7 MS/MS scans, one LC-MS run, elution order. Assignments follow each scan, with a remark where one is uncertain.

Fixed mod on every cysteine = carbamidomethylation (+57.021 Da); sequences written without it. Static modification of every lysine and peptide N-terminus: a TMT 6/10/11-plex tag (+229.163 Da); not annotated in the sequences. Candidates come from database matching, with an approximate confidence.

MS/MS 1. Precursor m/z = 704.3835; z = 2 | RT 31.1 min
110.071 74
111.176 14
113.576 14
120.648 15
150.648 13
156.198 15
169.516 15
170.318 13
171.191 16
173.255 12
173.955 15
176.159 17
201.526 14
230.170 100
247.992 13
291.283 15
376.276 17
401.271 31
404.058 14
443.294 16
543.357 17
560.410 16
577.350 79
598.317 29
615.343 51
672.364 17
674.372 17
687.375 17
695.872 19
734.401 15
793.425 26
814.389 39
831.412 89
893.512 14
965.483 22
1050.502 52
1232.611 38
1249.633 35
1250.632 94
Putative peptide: GRGDTDGGSK (tentative)
Annotation:
m/z 230.170: cleaved tag
m/z 831.412: b_6
m/z 577.350: y_4
m/z 615.343: b_4
m/z 814.389: b_6-17
m/z 598.317: b_4-17
m/z 793.425: y_6
m/z 965.483: y_8
m/z 695.872: precursor-17(2+)
m/z 376.276: y_1
m/z 674.372: y_5-18
m/z 443.294: b_2

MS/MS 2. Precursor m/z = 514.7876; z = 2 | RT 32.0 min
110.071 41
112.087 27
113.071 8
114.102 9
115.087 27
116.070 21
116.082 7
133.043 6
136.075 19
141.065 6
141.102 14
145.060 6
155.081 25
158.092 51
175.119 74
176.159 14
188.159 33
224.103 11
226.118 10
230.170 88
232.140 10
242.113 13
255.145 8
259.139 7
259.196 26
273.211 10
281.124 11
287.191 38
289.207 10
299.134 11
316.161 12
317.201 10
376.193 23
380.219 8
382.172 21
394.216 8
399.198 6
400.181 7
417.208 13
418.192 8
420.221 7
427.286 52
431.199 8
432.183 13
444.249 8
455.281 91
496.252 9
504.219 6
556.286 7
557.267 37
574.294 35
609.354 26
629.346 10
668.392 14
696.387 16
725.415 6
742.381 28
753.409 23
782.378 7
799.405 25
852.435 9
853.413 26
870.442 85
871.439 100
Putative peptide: GPAPGSGTR (leaning)
Annotation:
m/z 455.281: b_3
m/z 230.170: cleaved tag
m/z 175.119: y_1
m/z 427.286: a_3
m/z 158.092: y_1-17
m/z 287.191: b_1
m/z 557.267: y_6-17
m/z 574.294: y_6
m/z 742.381: y_8
m/z 112.087: imm R-17
m/z 259.196: a_1
m/z 609.354: b_5
m/z 753.409: b_7
m/z 696.387: b_6
m/z 668.392: a_6
m/z 242.113: PGS internal
m/z 316.161: y_3-17
m/z 299.134: PGSG internal
m/z 224.103: PGS-18 internal
m/z 226.118: APG internal
m/z 420.221: y_4
m/z 259.139: y_2-17
m/z 400.181: PGSGT internal
m/z 556.286: y_6-18
m/z 725.415: a_7

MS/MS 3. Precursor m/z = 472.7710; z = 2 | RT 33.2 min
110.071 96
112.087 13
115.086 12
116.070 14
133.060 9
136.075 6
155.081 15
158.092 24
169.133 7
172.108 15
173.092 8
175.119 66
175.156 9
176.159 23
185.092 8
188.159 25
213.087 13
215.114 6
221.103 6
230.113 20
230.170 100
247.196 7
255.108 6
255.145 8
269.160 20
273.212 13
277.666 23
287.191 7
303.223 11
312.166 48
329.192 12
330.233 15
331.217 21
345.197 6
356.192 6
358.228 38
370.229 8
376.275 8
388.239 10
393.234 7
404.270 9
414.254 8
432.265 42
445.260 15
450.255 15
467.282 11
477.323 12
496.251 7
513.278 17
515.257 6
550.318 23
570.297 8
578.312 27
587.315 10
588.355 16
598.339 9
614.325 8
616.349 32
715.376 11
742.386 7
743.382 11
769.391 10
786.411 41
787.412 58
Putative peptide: TTPSPGR (tentative)
Annotation:
m/z 230.170: cleaved tag
m/z 175.119: y_1
m/z 312.166: y_3-17
m/z 432.265: b_2
m/z 616.349: b_4
m/z 158.092: y_1-17
m/z 331.217: b_1
m/z 513.278: y_5
m/z 588.355: a_4
m/z 112.087: imm R-17
m/z 329.192: y_3
m/z 303.223: a_1
m/z 404.270: a_2
m/z 598.339: b_4-18
m/z 414.254: b_2-18
m/z 614.325: y_6
m/z 496.251: y_5-17
m/z 215.114: y_2-17

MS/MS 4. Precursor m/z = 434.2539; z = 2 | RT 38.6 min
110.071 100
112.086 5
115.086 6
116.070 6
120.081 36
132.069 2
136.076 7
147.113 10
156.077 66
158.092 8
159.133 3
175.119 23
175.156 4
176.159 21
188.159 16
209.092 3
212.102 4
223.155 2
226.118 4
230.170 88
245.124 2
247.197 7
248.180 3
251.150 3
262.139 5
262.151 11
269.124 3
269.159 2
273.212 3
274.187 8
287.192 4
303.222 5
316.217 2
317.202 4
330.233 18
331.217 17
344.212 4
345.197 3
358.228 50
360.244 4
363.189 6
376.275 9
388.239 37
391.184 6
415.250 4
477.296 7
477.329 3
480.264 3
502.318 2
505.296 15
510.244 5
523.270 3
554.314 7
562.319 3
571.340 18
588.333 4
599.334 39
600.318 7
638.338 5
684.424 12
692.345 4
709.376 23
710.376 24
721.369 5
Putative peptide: none found

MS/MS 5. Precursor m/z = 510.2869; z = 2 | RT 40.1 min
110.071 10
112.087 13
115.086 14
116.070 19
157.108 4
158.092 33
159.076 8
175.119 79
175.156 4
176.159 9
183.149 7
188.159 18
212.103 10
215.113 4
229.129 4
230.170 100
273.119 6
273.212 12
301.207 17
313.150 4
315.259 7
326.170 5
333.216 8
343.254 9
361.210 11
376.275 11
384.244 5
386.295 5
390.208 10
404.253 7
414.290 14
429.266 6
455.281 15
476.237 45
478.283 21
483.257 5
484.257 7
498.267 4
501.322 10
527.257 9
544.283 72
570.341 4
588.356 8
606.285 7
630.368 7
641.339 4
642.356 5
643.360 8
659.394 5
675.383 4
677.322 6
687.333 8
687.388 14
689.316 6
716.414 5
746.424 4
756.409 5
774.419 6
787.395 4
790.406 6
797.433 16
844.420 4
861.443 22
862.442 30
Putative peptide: LASEGSAR (fairly confident)
Molecular formula: C39[13C]4H75N12[15N]O15 | Precursor error: -1.7 ppm
Annotation:
m/z 230.170: cleaved tag
m/z 175.119: y_1
m/z 158.092: y_1-17
m/z 687.388: b_5
m/z 414.290: b_2
m/z 112.087: imm R-17
m/z 501.322: b_3
m/z 390.208: y_4
m/z 343.254: b_1
m/z 315.259: a_1
m/z 606.285: y_6
m/z 630.368: b_4
m/z 677.322: y_7
m/z 774.419: b_6
m/z 659.394: a_5
m/z 386.295: a_2
m/z 756.409: b_6-18
m/z 229.129: y_2-17
m/z 746.424: a_6
m/z 157.108: y_1-18

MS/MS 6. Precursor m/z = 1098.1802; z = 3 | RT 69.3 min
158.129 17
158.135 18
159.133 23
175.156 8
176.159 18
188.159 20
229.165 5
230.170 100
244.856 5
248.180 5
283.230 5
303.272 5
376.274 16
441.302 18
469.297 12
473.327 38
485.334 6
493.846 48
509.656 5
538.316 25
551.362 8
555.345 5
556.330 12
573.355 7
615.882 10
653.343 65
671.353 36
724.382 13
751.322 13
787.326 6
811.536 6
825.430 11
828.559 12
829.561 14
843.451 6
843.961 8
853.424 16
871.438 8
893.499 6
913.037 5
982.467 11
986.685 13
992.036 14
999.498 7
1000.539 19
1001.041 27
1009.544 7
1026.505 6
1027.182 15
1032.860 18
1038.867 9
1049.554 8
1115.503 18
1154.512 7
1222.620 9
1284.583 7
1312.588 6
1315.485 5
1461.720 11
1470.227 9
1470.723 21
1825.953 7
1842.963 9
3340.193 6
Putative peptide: none found

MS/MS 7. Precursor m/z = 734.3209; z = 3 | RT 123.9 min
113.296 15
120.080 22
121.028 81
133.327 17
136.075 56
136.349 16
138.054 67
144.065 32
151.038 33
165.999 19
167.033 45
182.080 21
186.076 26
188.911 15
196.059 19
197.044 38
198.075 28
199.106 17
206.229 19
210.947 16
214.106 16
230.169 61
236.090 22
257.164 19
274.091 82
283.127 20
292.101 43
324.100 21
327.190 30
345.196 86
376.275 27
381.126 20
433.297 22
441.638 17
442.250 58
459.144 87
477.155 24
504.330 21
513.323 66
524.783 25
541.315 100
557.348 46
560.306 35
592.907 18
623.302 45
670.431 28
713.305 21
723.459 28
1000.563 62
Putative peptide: unidentified

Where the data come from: The sample comes from Homo sapiens. Sample conditions: strain: KKU-100; material: biliary tract cancer cells; extract: whole proteome. The proteins underwent trypsin digestion. The instrument used was Q Exactive.